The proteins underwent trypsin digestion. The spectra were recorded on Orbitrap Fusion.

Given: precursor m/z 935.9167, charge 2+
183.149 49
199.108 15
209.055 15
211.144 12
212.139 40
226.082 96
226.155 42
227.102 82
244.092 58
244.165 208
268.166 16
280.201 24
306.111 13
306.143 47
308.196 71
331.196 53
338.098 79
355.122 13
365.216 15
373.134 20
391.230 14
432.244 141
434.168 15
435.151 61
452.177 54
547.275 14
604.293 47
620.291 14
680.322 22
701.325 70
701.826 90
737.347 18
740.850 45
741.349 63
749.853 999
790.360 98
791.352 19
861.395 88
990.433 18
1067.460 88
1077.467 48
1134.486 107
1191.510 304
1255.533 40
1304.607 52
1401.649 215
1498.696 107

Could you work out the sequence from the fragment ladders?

The precursor m/z of 935.9167 at charge 2+ translates to a neutral mass of 1869.819 Da.

y-ion series, C-terminus onward, starting at 19.018 (water plus a proton):
y2 244.165: +225.147 = possibly K + P
y3 331.196: +87.031 = S
y4 432.244: +101.048 = T
y5 547.275: +115.031 = D
y6 604.293: +57.018 = G
y(n) 790.360: +186.067 = possibly W, or A + D, or E + G
y(n) 861.395: +71.035 = A
y(n) 990.433: +129.038 = E
y(n) 1077.467: +87.034 = S
y(n) 1134.486: +57.019 = G
y(n) 1191.510: +57.024 = G
y(n) 1304.607: +113.097 = L/I
y(n) 1401.649: +97.042 = P
y(n) 1498.696: +97.047 = P
Difference between MH+ and the last y ion: 372.13 = unidentified residues

b series, N-terminal end first, starting from the mass of a proton (1.007):
b2 244.092: +243.085 = possibly D + Q, or E + N, or G + W
b3 373.134: +129.042 = E
b(n) 680.322: +307.188 = unidentified residues
b(n) 737.347: +57.025 = G

Reading, N- to C-terminus: [243.085 Da]EPPLGGSEA[186.067 Da]GDTS[225.147 Da] (unresolved stretches are given as masses). Mass does not tell L from I, so L stands for either.

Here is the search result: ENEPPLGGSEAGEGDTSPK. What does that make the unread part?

243.085 Da is EN, whose residues add up to 243.086.
186.067 Da is GE, whose residues add up to 186.064.
225.147 Da is PK, whose residues add up to 225.148.
Its calculated mass is 1869.823 Da, and the precursor gives 1869.819.

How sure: secure, 99%
Ion assignments:
m/z 749.853: y(16)++
m/z 1191.510: y(13)
m/z 1401.649: y(15)
m/z 244.165: y(2)
m/z 432.244: y(4)
m/z 1498.696: y(16)
m/z 1134.486: y(12)
m/z 790.360: y(8)
m/z 226.082: b(2)-H2O
m/z 701.826: y(15)++ iso1
m/z 861.395: y(9)
m/z 227.102: internal-EP
m/z 308.196: internal-PPL
m/z 701.325: y(15)++
m/z 741.349: y(16)-NH3++
m/z 244.092: b(2)
m/z 452.177: b(4)-H2O
m/z 331.196: y(3)
m/z 1304.607: y(14)
m/z 183.149: internal-PL-CO
m/z 1077.467: y(11)
m/z 604.293: y(6)
m/z 740.850: y(16)-H2O++
m/z 226.155: y(2)-H2O
m/z 680.322: b(6)
m/z 373.134: b(3)
m/z 737.347: b(7)
m/z 990.433: y(10)
m/z 268.166: internal-PLG
m/z 365.216: internal-PPLG
m/z 199.108: internal-EP-CO
m/z 547.275: y(5)
m/z 355.122: b(3)-H2O
m/z 211.144: internal-PL